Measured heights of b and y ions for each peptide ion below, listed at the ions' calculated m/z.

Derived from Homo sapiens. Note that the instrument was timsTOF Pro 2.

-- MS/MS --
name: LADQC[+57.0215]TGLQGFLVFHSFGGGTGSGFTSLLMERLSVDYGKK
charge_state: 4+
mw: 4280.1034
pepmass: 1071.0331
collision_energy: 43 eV
# 质荷比;相对强度;归属
300.155;100;b3+
495.293;60;y4+
588.245;34;b5+
597.828;50;y10++
689.292;17;b6+
746.314;42;b7+
859.398;45;b8+
961.467;67;b17++
987.456;51;b9+
1044.478;37;b10+
1097.523;60;b21++
1152.089;39;y22++
1180.599;75;y23++
1254.134;64;y24++
1403.699;15;b13+

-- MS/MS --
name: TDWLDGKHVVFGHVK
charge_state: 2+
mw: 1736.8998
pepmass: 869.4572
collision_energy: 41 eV
# 质荷比;相对强度;归属
403.161;81;b3+
440.262;100;y4+
587.330;88;y5+
686.398;92;y6+
922.526;84;y8+
1050.621;47;y9+
1052.516;84;b9+
1107.642;93;y10+
1222.669;97;y11+

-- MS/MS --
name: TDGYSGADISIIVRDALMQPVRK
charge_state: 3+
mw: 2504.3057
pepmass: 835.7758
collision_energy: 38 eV
# 质荷比;相对强度;归属
274.103;38;b3+
437.167;24;b4+
471.781;41;y8++
499.335;22;y4+
524.199;24;b5+
627.394;22;y5+
656.880;44;y11++
713.422;45;y12++
758.434;19;y6+
767.284;35;b8+
769.964;49;y13++
813.480;71;y14++
817.905;26;b16++
870.022;27;y15++
871.518;19;y7+
880.368;67;b9+
927.535;80;y16++
939.967;43;b18++
942.555;22;y8+
963.054;47;y17++
967.400;25;b10+
991.564;33;y18++
1035.080;100;y19++
1080.484;21;b11+
1116.612;35;y20++
1145.123;38;y21++
1180.107;21;b22++